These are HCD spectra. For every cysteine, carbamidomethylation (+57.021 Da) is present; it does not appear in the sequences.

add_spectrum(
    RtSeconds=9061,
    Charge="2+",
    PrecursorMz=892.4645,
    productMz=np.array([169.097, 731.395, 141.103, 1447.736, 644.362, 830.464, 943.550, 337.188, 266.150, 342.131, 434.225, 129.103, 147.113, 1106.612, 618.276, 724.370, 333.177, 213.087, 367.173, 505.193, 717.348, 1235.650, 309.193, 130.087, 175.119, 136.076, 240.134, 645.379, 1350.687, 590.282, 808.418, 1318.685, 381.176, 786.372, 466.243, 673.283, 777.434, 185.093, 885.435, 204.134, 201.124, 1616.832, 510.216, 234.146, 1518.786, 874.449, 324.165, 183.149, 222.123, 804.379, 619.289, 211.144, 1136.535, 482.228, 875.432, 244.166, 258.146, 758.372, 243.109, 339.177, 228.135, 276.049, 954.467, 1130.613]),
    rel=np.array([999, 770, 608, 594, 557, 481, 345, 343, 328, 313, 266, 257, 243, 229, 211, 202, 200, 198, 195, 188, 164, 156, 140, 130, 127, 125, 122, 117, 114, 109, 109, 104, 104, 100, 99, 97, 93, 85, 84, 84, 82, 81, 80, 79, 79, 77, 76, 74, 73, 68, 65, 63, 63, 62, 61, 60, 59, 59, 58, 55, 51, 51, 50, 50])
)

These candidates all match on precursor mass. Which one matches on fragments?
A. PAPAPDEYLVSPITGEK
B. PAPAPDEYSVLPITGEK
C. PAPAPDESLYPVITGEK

Best fit: A

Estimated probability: 99%
What each peak is: 129.103 is y1-H2O; 130.087 is y1-NH3; 136.076 is Y immonium; 141.103 is a2; 147.113 is y1; 169.097 is b2; 183.149 is PI-CO internal; 185.093 is SP internal; 211.144 is PI internal; 213.087 is PD internal; 240.134 is APA internal; 258.146 is y2-H2O; 266.150 is b3; 309.193 is a4; 333.177 is y3; 337.188 is b4; 342.131 is PDE internal; 381.176 is PAPD internal; 434.225 is y4; 505.193 is PDEY internal; 618.276 is PDEYL internal; 644.362 is y6; 673.283 is PAPDEY internal; 717.348 is PDEYLV internal; 724.370 is y13^2+; 731.395 is y7; 808.418 is y15^2+; 830.464 is y8; 943.550 is y9; 954.467 is b9; 1106.612 is y10; 1235.650 is y11; 1350.687 is b13; 1447.736 is y13